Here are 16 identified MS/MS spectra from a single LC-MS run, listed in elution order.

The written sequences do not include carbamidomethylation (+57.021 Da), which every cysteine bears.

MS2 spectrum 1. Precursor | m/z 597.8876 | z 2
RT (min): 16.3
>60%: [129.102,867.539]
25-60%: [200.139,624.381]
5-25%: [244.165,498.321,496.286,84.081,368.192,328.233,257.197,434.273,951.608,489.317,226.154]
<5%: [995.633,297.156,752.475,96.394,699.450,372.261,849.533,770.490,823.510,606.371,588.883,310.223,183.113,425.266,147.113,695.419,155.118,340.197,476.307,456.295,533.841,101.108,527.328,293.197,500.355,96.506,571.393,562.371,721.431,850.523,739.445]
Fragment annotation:
  129.102 y1-H2O+
  867.539 y9+
  200.139 b2+
  624.381 b7+
  244.165 y2+
  498.321 y10++
  496.286 internal PAGAAK
  84.081 imm K-NH3
  368.192 internal PAGAA
  328.233 b3+
  257.197 internal KK
  434.273 y9++
  951.608 b10+
  226.154 y2-H2O+
  995.633 y10+
  297.156 internal PAGA
  699.450 y7+
  372.261 y3+
  770.490 y8+
  823.510 b9+
  606.371 b7-H2O+
  588.883 parent-H2O++
  310.223 b3-H2O+
  183.113 b2-NH3+
  147.113 y1+
  695.419 b8+
  476.307 b10++
  101.108 imm K
  500.355 y4+
  571.393 y5+
  562.371 y11++
First choice: AKKPAGAAKKPK (0.99)
Residues whose order the peaks leave open: G6-A7

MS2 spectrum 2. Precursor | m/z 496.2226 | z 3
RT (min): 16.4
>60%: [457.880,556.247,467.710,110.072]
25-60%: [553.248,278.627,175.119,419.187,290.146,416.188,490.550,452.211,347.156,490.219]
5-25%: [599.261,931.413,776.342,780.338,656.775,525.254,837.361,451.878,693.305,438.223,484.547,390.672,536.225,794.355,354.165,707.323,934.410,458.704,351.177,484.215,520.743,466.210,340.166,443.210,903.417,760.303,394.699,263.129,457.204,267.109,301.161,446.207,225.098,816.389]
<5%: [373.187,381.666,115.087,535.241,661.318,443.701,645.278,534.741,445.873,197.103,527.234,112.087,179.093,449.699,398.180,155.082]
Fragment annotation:
  457.880 y12+++
  556.247 y4+
  467.710 y8++
  110.072 imm H
  553.248 b5+
  278.627 y4++
  175.119 y1+
  419.187 y3+
  290.146 y2+
  416.188 b4+
  490.550 parent-NH3+++
  347.156 y5++
  490.219 parent-H2O+++
  599.261 b11++
  931.413 b9+
  776.342 b8-H2O+
  780.338 y6+
  656.775 b12++
  525.254 a5+
  837.361 y7+
  693.305 y5+
  438.223 internal GSRH
  390.672 y6++
  536.225 b5-NH3+
  794.355 b8+
  354.165 b7++
  707.323 b7+
  934.410 y8+
  458.704 y8-H2O++
  466.210 b9++
  903.417 a9+
  457.204 b9-H2O++
  267.109 internal HE
  301.161 internal GSR
  225.098 internal SH
  381.666 y6-H2O++
  535.241 b5-H2O+
  645.278 internal PGSHHE
  534.741 b10++
  197.103 internal SH-CO
  527.234 y9-H2O++
  112.087 imm R-NH3
  398.180 b4-H2O+
  155.082 internal PG
First choice: DGSRHPGSHHEDR (0.99)
Residues whose order the peaks leave open: G2-R4

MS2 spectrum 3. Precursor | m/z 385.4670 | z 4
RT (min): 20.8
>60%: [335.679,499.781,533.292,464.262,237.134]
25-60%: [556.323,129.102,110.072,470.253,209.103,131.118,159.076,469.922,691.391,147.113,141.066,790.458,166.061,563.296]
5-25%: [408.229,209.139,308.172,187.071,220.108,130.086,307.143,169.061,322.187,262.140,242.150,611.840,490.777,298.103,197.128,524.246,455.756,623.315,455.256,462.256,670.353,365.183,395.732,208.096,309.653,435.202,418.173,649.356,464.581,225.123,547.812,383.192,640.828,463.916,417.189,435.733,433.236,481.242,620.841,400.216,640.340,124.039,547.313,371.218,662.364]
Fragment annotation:
  499.781 y8++
  464.262 y7++
  556.323 y9++
  129.102 y1-H2O+
  110.072 imm H
  691.391 y5+
  147.113 y1+
  790.458 y6+
  563.296 y4+
  308.172 internal AHV
  130.086 y1-NH3+
  307.143 y2+
  322.187 internal IAH
  242.150 b2+
  611.840 y10-H2O++
  395.732 y6++
  435.202 y3+
  418.173 y3-NH3+
  649.356 y11++
  225.123 b2-NH3+
  547.812 y9-NH3++
  417.189 y3-H2O+
  433.236 y11+++
  620.841 y10++
  371.218 y9+++
First choice: LQGEIAHVKKQCK (0.99)
Residues whose order the peaks leave open: L1-Q2

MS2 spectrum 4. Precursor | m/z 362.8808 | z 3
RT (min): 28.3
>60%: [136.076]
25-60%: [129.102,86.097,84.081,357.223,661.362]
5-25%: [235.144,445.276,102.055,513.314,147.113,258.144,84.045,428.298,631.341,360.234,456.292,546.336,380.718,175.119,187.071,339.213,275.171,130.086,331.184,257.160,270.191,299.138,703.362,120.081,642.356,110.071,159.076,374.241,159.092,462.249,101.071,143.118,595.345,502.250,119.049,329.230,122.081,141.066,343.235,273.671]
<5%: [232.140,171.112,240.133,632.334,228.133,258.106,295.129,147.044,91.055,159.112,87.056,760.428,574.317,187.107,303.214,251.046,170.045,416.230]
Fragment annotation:
  129.102 y1-H2O+
  86.097 imm L/I
  84.081 imm K-NH3
  357.223 b3+
  445.276 y4+
  102.055 imm E
  513.314 b5+
  147.113 y1+
  258.144 y2-NH3+
  84.045 imm E-H2O
  428.298 a4+
  631.341 y6+
  456.292 b4+
  339.213 b3-H2O+
  275.171 y2+
  130.086 y1-NH3+
  257.160 b5++
  270.191 b2+
  642.356 b6+
  374.241 y3+
  462.249 b9-NH3++
  101.071 imm Q
  329.230 a3+
  258.106 internal GEA
  574.317 y5+
First choice: RLSVGEAVQK (0.99)
Residues whose order the peaks leave open: R1-L2

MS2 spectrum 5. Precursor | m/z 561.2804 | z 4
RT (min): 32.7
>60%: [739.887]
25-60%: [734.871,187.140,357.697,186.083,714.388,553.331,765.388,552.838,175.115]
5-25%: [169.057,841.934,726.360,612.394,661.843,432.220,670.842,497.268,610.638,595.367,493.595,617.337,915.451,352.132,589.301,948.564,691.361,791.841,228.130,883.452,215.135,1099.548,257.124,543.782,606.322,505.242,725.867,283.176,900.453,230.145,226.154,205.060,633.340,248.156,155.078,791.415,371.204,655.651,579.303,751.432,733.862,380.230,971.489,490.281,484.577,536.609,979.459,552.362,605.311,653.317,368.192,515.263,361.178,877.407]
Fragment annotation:
  739.887 y16++
  357.697 y7++
  714.388 y7+
  841.934 y18++
  432.220 y4+
  610.638 y19+++
  493.595 y16+++
  617.337 y6+
  915.451 y19++
  352.132 internal M[Oxidation]GF
  691.361 y15++
  883.452 y19-CH4SO++
  1099.548 y12+
  257.124 b3+
  283.176 internal GPK
  900.453 y9+
  380.230 internal PGPK
  971.489 y10+
  361.178 y3+
First choice: GQAGVM[Oxidation]GFPGPKGAAGEPGKAGER (0.99)
Residues whose order the peaks leave open: G1-A3, G4-V5, G7-F8, G10-K12, G13-A14, G16-E17, G19-K20, G22-R24

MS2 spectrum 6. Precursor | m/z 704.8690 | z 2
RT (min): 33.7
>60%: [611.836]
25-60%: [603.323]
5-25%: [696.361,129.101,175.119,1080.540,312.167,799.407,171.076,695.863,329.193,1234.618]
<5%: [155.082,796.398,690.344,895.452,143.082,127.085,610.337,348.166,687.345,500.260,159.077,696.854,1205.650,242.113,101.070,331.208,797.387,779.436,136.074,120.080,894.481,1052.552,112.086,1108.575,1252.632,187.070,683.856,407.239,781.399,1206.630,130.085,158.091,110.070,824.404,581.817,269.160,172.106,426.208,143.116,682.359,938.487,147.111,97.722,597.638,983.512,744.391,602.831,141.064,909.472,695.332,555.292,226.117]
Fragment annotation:
  611.836 y12++
  603.323 y12-NH3++
  696.361 parent-NH3++
  175.119 y1+
  1080.540 b11+
  312.167 y3-NH3+
  799.407 y8+
  695.863 parent-H2O++
  329.193 y3+
  1234.618 b13+
  155.082 internal PG
  796.398 b8+
  127.085 internal PG-CO
  610.337 b6+
  500.260 y5+
  159.077 a2+
  1205.650 y12-NH3+
  1052.552 a11+
  112.086 imm R-NH3
  1108.575 y11-NH3+
  187.070 b2+
  781.399 y8-H2O+
  1206.630 a13+
  158.091 y1-NH3+
  426.208 y4-NH3+
  938.487 y9-NH3+
  602.831 y12-H2O++
  909.472 b9+
First choice: GEPGLRGEIGNPGR (0.90)
Residues whose order the peaks leave open: G1-E2, P3-R6, G7-E8, G10-N11, P12-G13

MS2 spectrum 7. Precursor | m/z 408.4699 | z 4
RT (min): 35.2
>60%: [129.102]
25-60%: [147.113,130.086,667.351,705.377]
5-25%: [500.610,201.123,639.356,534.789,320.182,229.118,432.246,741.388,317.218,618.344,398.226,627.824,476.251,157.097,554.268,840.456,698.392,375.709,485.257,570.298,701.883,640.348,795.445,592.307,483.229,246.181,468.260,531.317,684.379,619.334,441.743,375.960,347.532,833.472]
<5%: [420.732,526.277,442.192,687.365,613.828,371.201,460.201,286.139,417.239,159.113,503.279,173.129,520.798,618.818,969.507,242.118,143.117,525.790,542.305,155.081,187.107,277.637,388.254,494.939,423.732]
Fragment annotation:
  129.102 y1-H2O+
  147.113 y1+
  130.086 y1-NH3+
  705.377 y7+
  500.610 y15+++
  432.246 y4+
  317.218 y3+
  618.344 y6+
  554.268 internal PGGRDA
  375.709 y15++++
  701.883 y14++
  483.229 internal PGGRD
  246.181 y2+
  468.260 y14+++
  531.317 y5+
  375.960 y15++++ 13C
  833.472 y8+
  687.365 y7-H2O+
  286.139 internal VDA
  417.239 y8++
  159.113 y3++
First choice: MPGGRDALKSSVDAVK (0.99)
Residues whose order the peaks leave open: G3-L8

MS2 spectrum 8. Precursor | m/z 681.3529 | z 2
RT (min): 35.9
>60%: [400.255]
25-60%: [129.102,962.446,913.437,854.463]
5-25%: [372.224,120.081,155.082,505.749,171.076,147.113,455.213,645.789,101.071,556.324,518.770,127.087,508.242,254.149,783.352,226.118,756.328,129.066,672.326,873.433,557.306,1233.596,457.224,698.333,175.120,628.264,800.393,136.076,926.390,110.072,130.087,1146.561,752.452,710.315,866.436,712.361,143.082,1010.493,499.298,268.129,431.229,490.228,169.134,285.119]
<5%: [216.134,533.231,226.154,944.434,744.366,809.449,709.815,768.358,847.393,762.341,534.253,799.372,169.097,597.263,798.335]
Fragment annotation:
  400.255 y4+
  129.102 y1-H2O+
  962.446 b8+
  854.463 y8+
  147.113 y1+
  455.213 internal PLED
  508.242 b4+
  254.149 internal PGV
  1233.596 y11+
  136.076 imm Y
  130.087 y1-NH3+
  1146.561 y10+
  490.228 b4-H2O+
  216.134 b2+
  944.434 b8-H2O+
First choice: KSYEPLEDPGVK (0.90)
Residues whose order the peaks leave open: Y3-E4, P5-D8, P9-V11

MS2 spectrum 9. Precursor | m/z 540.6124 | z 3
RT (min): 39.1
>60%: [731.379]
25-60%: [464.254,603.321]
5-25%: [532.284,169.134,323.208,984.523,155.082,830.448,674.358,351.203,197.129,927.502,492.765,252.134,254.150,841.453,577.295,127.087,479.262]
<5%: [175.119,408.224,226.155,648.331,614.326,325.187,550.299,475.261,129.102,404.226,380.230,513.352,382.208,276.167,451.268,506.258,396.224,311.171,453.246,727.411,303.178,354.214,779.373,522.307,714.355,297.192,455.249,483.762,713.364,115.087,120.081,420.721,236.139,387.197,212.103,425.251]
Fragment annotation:
  841.453 b7+
  577.295 y5+
  127.087 b2-NH3++
  175.119 y1+
  648.331 y6+
  614.326 b5+
  276.167 y2+
  506.258 y4+
  727.411 b6+
  779.373 y7+
  714.355 b13-H2O++
  387.197 y3-H2O+
First choice: RLQSEINMAATETR (0.90)
Residues whose order the peaks leave open: R1-E5, T11-E12

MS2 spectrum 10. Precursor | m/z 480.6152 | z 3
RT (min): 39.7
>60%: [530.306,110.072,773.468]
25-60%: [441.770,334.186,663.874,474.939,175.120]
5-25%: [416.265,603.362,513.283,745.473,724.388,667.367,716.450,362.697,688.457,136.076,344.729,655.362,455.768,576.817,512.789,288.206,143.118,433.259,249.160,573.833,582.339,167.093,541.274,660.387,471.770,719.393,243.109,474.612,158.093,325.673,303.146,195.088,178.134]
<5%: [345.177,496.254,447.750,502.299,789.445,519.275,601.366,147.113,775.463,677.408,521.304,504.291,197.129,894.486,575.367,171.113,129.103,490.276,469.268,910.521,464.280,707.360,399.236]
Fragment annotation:
  530.306 y4+
  110.072 imm H
  773.468 b7+
  334.186 y5++
  663.874 y11++
  474.939 parent-NH3+++
  175.120 y1+
  416.265 y3+
  603.362 b5+
  513.283 y4-NH3+
  745.473 a7+
  724.388 y6+
  667.367 y5+
  716.450 b6+
  362.697 y6++
  136.076 imm Y
  655.362 y11-NH3++
  455.768 b8++
  576.817 b10++
  512.789 b9++
  288.206 y2+
  143.118 internal LG-CO
  433.259 b3+
  249.160 a2+
  573.833 y10-NH3++
  582.339 y10++
  167.093 internal GH-CO
  243.109 internal NQ
  474.612 parent-H2O+++
  158.093 y1-NH3+
  325.673 y5-NH3++
  195.088 internal GH
  447.750 y8++
  504.291 y9++
  894.486 y8+
  575.367 a5+
  171.113 internal LG
  490.276 internal YRLG
  910.521 b8+
  707.360 y6-NH3+
  399.236 y3-NH3+
First choice: LYRLGLGHNQIR (0.90)
Residues whose order the peaks leave open: none

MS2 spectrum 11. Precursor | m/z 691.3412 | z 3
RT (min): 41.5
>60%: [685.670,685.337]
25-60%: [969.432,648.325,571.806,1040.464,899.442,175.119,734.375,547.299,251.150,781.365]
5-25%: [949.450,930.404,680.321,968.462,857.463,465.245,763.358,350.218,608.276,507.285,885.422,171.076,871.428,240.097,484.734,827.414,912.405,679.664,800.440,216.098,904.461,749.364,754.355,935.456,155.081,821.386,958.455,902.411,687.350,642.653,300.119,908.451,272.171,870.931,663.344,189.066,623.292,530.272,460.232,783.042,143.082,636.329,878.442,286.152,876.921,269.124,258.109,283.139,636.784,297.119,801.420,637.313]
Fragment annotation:
  685.670 parent-NH3+++
  685.337 parent-H2O+++
  648.325 y17+++
  571.806 y10++
  899.442 y16-NH3++
  175.119 y1+
  734.375 y13-NH3++
  547.299 y4+
  949.450 b17++
  930.404 b8+
  857.463 y8+
  763.358 b14++
  608.276 b10++
  507.285 y9++
  885.422 b16++
  871.428 y15-NH3++ 13C
  240.097 b2-H2O+
  827.414 y14-NH3++
  800.440 y7+
  754.355 b14-H2O++
  155.081 internal GP
  902.411 a8+
  870.931 y15-NH3++
  530.272 y4-NH3+
  636.329 y11++
  286.152 y2-NH3+
  258.109 b2+
  636.784 b11++
  297.119 b3-H2O+
First choice: EQGSWGREERGPGVPFQR (0.99)
Residues whose order the peaks leave open: G3-R7, P12-V14, P15-F16

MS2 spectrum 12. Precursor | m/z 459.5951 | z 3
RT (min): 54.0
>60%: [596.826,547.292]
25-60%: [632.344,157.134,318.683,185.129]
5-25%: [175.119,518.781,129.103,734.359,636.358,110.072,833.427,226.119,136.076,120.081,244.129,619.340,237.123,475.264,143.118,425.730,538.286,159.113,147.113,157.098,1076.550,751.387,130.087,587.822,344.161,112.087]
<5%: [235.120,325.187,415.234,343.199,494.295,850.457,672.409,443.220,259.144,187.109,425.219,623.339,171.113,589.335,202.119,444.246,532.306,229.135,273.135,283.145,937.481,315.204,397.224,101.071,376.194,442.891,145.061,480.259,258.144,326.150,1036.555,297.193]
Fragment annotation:
  596.826 y11++
  547.292 y10++
  632.344 y12++
  157.134 a2+
  318.683 y5++
  185.129 b2+
  175.119 y1+
  518.781 y9++
  129.103 internal VG-CO
  734.359 y6-NH3+
  636.358 y5+
  833.427 y7-NH3+
  226.119 internal VGS-H2O
  120.081 imm F
  244.129 internal VGS
  475.264 y8++
  143.118 internal AV-CO
  425.730 y7++
  538.286 y10-H2O++
  159.113 internal SV-CO
  157.098 internal VG
  1076.550 y10-NH3+
  751.387 y6+
  587.822 y11-H2O++
  112.087 imm R-NH3
  343.199 internal VGSV
  850.457 y7+
  187.109 internal SV
  623.339 y12-H2O++
  171.113 internal AV
  376.194 y6++
  145.061 internal GS
  1036.555 y9+
First choice: LAVGSVVDSAFRR (0.99)
Residues whose order the peaks leave open: S9-R12

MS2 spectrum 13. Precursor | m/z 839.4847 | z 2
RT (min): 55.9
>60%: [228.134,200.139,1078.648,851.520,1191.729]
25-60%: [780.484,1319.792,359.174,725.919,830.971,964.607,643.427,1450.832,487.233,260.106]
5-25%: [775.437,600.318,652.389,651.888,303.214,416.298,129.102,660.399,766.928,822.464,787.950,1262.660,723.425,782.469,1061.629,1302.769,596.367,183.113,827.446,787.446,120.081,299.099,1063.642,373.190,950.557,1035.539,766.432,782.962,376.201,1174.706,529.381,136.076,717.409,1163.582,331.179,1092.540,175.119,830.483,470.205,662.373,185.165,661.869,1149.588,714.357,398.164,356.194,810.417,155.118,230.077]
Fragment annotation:
  228.134 b2+
  200.139 a2+
  1078.648 y9+
  851.520 y7+
  1191.729 y10+
  780.484 y6+
  1319.792 y11+
  359.174 b3+
  725.919 y12++
  830.971 parent-NH3++
  964.607 y8+
  643.427 y5+
  1450.832 y12+
  487.233 b4+
  260.106 internal MQ
  600.318 b5+
  652.389 y11-NH3++ 13C
  651.888 y11-NH3++
  303.214 y2+
  416.298 y3+
  129.102 y1-H2O+
  660.399 y11++
  766.928 b13++ 13C
  1262.660 b11+
  782.469 y13++
  1061.629 y9-NH3+
  1302.769 y11-NH3+
  596.367 y10++
  827.446 b7+
  373.190 internal LMQ
  1035.539 b9+
  766.432 b13++
  1174.706 y10-NH3+
  529.381 y4+
  717.409 y12-NH3++
  331.179 a3+
  830.483 parent-H2O++
  470.205 b4-NH3+
  1149.588 b10+
  714.357 b6+
  356.194 internal QLN
  810.417 b7-NH3+
First choice: NLMQLNLAHNILRK (0.99)
Residues whose order the peaks leave open: none

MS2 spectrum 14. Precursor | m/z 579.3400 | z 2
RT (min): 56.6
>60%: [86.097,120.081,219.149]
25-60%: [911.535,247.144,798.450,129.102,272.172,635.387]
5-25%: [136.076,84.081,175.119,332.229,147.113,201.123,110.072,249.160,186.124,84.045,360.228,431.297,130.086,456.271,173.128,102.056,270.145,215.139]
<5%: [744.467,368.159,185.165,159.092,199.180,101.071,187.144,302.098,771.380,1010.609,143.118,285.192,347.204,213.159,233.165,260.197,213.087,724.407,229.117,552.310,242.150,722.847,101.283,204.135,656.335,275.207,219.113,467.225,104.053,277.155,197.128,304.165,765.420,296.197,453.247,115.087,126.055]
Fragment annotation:
  86.097 imm L/I
  120.081 imm F
  219.149 a2+
  911.535 y8+
  247.144 b2+
  798.450 y7+
  129.102 y1-H2O+
  635.387 y6+
  136.076 imm Y
  84.081 imm K-NH3
  332.229 y3+
  147.113 y1+
  249.160 internal LY-CO
  186.124 internal GK
  360.228 b3+
  431.297 y4+
  130.086 y1-NH3+
  456.271 y8++
  368.159 internal YGF
  185.165 internal VL-CO
  1010.609 y9+
  285.192 internal VGK
  213.159 internal VL
  275.207 y2+
  277.155 internal LY
  304.165 internal GFV
First choice: FVLYGFVGKK (0.99)
Residues whose order the peaks leave open: G5-F6

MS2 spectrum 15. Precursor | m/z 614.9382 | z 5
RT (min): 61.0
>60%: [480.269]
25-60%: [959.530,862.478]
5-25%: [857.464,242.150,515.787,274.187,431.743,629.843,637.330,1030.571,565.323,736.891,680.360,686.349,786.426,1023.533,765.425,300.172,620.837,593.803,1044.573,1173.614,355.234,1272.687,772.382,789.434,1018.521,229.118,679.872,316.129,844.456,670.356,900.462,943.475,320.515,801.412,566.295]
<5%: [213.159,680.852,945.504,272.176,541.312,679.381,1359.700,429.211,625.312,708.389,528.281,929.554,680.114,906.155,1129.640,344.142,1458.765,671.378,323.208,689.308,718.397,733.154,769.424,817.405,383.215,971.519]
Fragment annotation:
  480.269 y8++
  959.530 y8+
  862.478 y7+
  857.464 b15++
  242.150 b3+
  515.787 y9++
  274.187 y2+
  431.743 y7++
  629.843 y11++
  637.330 y5+
  1030.571 y9+
  565.323 y10++
  736.891 y13++
  686.349 internal PPKAYE
  1023.533 y18++
  765.425 y6+
  300.172 internal LW
  620.837 y11-H2O++
  355.234 b4+
  229.118 internal EV
  316.129 internal WE
  670.356 b6+
  320.515 y8+++
  801.412 y14++
  566.295 y4+
  213.159 internal VL
  272.176 internal LW-CO
  541.312 b5+
  679.381 y12++
  429.211 internal LWE
  528.281 internal VLWE
  906.155 y23+++
  1129.640 y10+
  344.142 internal EDV
  323.208 internal PPK
  769.424 b7+
  383.215 y6++
  971.519 b17++
First choice: AAVLWEVKKPFSIEDVEVAPPKAYEVR (0.99)
Residues whose order the peaks leave open: A1-V3, P10-I13, Y24-E25, V26-R27

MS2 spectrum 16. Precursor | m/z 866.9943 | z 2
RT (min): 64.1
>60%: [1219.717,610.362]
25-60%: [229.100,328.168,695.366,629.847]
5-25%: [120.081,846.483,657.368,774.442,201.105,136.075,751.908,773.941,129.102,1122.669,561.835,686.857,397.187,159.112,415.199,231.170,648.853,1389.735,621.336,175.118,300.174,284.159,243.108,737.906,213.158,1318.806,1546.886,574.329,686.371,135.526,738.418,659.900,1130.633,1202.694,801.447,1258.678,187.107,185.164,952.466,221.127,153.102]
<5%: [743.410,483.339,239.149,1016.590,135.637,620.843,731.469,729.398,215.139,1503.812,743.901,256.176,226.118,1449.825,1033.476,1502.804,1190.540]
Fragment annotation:
  1219.717 y10+
  610.362 y10++
  229.100 internal PM
  328.168 internal VPM
  774.442 y13++ 13C
  201.105 internal PM-CO
  136.075 imm Y
  773.941 y13++
  1122.669 y9+
  561.835 y9++
  397.187 b4-H2O+
  159.112 a2+
  415.199 b4+
  175.118 y1+
  284.159 b3+
  1546.886 y13+
  659.900 y11++
  1202.694 y10-NH3+
  187.107 b2+
  1449.825 y12+
First choice: SVPMVPPGIKYLYLR (0.90)
Residues whose order the peaks leave open: S1-V2, P7-L14

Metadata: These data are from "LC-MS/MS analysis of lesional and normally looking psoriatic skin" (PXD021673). The sample under study is from Homo sapiens. Label-free proteomics of skin biopsies comparing lesional and normally looking (uninvolved) skin of plaque psoriasis patients with skin of healthy volunteers. Each patient gave a paired lesional and uninvolved biopsy; volunteers gave one biopsy each (5 per group). Differentially expressed proteins were examined for metabolic changes and estrogen-responsive proteins. Protease used: trypsin. For these measurements the instrument was Q Exactive and fragmentation was done by HCD.